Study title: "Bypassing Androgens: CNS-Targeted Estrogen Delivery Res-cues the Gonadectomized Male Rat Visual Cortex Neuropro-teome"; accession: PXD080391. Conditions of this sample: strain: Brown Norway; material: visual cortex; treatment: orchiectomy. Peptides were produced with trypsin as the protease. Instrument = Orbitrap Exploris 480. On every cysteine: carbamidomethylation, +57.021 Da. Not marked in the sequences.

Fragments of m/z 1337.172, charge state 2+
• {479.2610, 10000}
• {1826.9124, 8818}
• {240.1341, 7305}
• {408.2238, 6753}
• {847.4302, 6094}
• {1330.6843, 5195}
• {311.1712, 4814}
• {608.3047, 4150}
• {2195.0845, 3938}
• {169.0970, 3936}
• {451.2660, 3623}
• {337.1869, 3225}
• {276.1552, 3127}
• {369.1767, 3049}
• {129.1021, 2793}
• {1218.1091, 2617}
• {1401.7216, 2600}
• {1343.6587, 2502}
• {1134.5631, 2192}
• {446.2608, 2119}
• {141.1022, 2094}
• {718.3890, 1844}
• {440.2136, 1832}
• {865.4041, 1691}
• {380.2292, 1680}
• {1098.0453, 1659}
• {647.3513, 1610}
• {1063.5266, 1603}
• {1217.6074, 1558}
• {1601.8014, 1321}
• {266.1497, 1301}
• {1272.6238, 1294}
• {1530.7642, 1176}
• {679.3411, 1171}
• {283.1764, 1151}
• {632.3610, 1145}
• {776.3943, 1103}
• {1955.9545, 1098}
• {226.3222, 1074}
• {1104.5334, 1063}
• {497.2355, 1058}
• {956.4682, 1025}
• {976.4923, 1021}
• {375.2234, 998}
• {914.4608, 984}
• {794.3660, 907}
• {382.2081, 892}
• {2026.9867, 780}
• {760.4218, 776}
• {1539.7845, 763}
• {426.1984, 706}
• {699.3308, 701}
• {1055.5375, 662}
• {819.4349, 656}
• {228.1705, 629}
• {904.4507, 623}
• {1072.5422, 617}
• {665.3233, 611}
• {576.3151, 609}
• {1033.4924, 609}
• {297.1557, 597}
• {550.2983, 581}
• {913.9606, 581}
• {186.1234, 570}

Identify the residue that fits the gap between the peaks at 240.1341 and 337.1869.
Observed difference: 97.0528. Matching residue: proline (P). Residue mass: 97.0528.

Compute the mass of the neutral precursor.
2672.329 Da, the result of (m/z minus 1.00728) times 2.

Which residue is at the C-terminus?
E, that is, glutamate.

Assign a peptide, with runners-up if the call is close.
APAPAAPAAEPQAEAPVASSEQSVAVKE, probability 0.99

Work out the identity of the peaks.
y2 276.1552; y3 375.2234; y4 446.2608; y6 632.3610; y7 760.4218; y9 976.4923; y10 1063.5266; y11 1134.5631; y13 1330.6843; y14 1401.7216; y15 1530.7642; y16 1601.8014; y18 1826.9124; y18++ 913.9606; y19 1955.9545; y20 2026.9867; y22 2195.0845; y22++ 1098.0453; y25++ 1217.6074; b2 169.0970; b3 240.1341; b4 337.1869; b5 408.2238; b6 479.2610; b7 576.3151; b8 647.3513; b9 718.3890; b10 847.4302; b12 1072.5422; b14 1272.6238; b15 1343.6587; b17 1539.7845; a2 141.1022; a5 380.2292; a6 451.2660; a10 819.4349; int. VK 228.1705; int. PAP 266.1497; int. PQA 297.1557; int. APAA 311.1712; int. PAAE 369.1767; int. AEPQ 426.1984; int. PQAEA 497.2355; y18++ M+1 914.4608; y25++ M+1 1218.1091

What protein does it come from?
Brain acid soluble protein 1 (Basp1, Q05175), residues 193 to 220.

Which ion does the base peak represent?
The signal at m/z 479.2610 corresponds to b6, namely the first 6 residues (APAPAA), charge 1+.